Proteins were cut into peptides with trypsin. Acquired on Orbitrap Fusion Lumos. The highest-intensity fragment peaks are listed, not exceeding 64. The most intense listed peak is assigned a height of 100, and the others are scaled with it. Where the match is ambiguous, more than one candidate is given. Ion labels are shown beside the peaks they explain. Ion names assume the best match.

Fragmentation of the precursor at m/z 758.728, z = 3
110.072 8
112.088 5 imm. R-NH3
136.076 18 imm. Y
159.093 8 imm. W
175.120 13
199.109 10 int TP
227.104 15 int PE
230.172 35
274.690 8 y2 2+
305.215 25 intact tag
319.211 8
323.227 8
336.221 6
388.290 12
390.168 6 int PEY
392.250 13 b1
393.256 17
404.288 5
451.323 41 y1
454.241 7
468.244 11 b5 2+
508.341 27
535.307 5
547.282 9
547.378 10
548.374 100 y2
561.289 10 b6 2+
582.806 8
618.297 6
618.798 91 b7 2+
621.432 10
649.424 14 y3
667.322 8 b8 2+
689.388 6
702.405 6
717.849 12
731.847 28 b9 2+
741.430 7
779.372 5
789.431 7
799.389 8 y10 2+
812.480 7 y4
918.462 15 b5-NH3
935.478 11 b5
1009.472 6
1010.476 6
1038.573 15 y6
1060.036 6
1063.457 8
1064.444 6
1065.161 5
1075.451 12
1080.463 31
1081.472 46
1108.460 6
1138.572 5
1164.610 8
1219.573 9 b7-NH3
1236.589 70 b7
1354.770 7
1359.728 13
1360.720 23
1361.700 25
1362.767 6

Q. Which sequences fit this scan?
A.
1. (tmtpro)-SREEEWDPEYTPK(tmtpro) (99%)